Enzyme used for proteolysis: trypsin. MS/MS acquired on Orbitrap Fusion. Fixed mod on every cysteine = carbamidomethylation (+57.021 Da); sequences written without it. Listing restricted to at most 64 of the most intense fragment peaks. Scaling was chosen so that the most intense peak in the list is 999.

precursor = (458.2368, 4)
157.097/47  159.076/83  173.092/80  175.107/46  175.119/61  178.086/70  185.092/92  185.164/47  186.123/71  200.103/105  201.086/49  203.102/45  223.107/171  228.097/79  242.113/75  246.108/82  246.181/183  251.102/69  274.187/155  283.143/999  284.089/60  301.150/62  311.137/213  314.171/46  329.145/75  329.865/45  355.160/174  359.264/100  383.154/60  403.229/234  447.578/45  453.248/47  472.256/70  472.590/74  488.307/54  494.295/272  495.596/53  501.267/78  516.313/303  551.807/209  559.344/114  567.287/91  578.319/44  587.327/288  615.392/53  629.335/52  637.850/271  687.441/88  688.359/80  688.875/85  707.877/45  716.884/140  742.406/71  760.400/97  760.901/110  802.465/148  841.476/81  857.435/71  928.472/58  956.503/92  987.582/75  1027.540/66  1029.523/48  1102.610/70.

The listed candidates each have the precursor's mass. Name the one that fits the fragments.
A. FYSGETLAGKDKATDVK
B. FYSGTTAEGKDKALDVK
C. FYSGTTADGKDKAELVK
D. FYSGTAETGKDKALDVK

Answer: C, FYSGTTADGKDKAELVK. Matched b and y ions stand at 4 for A, 8 for B, 16 for C and 5 for D.

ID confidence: 99%
Peak assignments: 283.143 a2; 587.327 y11++; 494.295 y9++; 637.850 y12++; 311.137 b2; 551.807 y10++; 246.181 y2; 223.107 internal-YS-CO; 802.465 y7; 716.884 y14++; 559.344 y5; 760.901 y15++ M+1; 359.264 y3; 760.400 y15++; 185.092 internal-TT-H2O; 687.441 y6; 159.076 internal-GT; 246.108 internal-SGT; 173.092 internal-TA; 228.097 internal-SGT-H2O; 987.582 y9; 186.123 internal-GK; 1102.610 y10; 251.102 internal-YS; 301.150 internal-DGK; 488.307 y4; 629.335 y12-NH3++; 201.086 internal-AE; 175.107 internal-TT-CO; 314.171 internal-AEL; 707.877 y14-H2O++; 329.865 y9+++; 203.102 internal-TT; 578.319 y11-H2O++